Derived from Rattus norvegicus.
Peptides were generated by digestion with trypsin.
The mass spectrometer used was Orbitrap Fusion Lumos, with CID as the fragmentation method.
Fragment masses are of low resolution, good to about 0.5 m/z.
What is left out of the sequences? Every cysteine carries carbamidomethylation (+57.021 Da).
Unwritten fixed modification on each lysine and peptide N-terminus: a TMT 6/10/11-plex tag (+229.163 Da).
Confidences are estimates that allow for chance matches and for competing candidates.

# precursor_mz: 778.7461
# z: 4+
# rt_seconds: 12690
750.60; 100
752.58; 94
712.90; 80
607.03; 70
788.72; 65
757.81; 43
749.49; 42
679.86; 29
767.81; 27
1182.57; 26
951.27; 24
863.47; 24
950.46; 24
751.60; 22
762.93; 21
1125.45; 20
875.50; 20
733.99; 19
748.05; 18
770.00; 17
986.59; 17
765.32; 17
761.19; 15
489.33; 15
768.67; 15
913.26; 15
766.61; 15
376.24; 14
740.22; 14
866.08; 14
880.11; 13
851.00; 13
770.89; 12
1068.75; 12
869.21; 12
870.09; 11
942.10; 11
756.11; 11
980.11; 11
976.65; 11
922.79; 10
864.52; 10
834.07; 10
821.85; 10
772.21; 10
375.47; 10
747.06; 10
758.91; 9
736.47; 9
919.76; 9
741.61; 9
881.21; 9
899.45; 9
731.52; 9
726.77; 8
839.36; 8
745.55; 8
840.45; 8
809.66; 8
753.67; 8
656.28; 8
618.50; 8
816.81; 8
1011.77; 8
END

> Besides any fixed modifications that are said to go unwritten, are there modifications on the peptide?
No reportable modification.

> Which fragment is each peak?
[(375.47, "y4(2+)"), (376.24, "y1"), (489.33, "y2"), (607.03, "b7(2+)"), (712.90, "b14(3+)"), (749.49, "y4"), (750.60, "b15(3+)"), (788.72, "b16(3+)"), (834.07, "b9(2+)"), (863.47, "y5"), (864.52, "y5 M+1"), (976.65, "y6"), (1068.75, "b14(2+)"), (1125.45, "b15(2+)"), (1182.57, "b16(2+)")]

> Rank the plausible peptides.
VGQLLKDPKVSLAVLNPYIK
Conf.: confident

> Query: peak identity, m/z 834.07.
Peak m/z 834.07 -> b9(2+): the first 9 residues (VGQLLKDPK), charge 2+.

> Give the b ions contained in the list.
b7, b9, b14, b15 and b16.